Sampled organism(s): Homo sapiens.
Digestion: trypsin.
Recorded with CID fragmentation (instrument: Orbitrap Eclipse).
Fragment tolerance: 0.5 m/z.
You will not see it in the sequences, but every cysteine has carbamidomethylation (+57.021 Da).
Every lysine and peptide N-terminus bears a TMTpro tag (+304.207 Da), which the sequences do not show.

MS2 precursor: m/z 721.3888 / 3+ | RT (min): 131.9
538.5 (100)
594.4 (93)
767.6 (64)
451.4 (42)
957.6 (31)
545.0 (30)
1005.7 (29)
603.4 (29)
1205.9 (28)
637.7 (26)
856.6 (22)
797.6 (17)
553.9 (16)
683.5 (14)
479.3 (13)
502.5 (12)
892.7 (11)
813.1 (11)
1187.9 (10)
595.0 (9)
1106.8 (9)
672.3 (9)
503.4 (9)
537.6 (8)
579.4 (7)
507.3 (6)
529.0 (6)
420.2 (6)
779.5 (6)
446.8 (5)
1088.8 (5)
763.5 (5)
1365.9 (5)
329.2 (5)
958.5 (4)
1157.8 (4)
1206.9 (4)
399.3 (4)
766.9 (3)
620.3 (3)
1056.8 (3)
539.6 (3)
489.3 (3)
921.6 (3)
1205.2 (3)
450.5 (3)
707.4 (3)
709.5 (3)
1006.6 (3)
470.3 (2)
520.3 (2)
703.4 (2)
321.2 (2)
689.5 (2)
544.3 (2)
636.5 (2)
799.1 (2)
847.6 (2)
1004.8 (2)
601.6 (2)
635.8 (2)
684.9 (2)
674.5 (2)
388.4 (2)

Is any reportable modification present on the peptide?
No reportable modification.

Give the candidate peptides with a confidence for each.
EVMDLITVCCVSK (0.99)

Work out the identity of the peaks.
* 451.4 = y1
* 538.5 = y2
* 637.7 = y3
* 797.6 = y4
* 957.6 = y5
* 479.3 = y5++
* 1056.8 = y6
* 529.0 = y6++
* 1157.8 = y7
* 779.5 = b4
* 892.7 = b5
* 1005.7 = b6
* 1106.8 = b7
* 553.9 = b7++
* 1205.9 = b8
* 603.4 = b8++
* 763.5 = b10++
* 813.1 = b11++
* 1088.8 = b7-H2O
* 545.0 = b7-H2O++
* 1187.9 = b8-H2O
* 594.4 = b8-H2O++
* 683.5 = b9++ or y9-H2O++
* 539.6 = y2 isotope
* 958.5 = y5 isotope
* 1006.6 = b6 isotope
* 1206.9 = b8 isotope

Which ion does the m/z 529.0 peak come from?
What appears at m/z 529.0 is y6++, namely the last 6 residues (VCCVSK), charge 2+.

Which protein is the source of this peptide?
Exportin-5 (XPO5, Q9HAV4), residues 968 to 980.